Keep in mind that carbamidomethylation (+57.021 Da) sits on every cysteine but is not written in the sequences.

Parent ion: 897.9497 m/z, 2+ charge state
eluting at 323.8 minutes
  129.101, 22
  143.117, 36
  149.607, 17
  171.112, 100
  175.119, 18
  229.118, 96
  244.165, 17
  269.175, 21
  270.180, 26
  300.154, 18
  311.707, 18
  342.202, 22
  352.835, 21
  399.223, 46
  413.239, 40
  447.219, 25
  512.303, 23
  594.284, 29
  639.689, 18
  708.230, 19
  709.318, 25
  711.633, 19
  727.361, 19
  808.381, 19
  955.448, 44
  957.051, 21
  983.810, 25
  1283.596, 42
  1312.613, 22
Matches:
  VAVEIAEQFVDFNEGK (very strong)
PTMs: none
Theoretical neutral mass: 1793.8836 Da
Cleavages seen: 9 of 15
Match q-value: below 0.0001
Precursor neutral mass: 1793.885 Da
Residues whose order the peaks leave open: V1-A2, A6-Q8, N13-K16
Fragment annotation:
m/z 129.101: y1-18
m/z 143.117: a2
m/z 171.112: b2
m/z 229.118: VE internal
m/z 270.180: b3
m/z 300.154: AVE internal
m/z 342.202: VEI internal
m/z 399.223: b4
m/z 413.239: AVEI internal
m/z 447.219: y4
m/z 512.303: b5
m/z 594.284: y5
m/z 709.318: y6
m/z 808.381: y7
m/z 955.448: y8
m/z 1283.596: y11

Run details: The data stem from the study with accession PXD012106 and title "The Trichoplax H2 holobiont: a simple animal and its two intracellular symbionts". This one is from Trichoplax sp. H2. Sample details: material: whole animals. Proteins were subjected to digestion with trypsin. Instrument and fragmentation method: Q Exactive, HCD.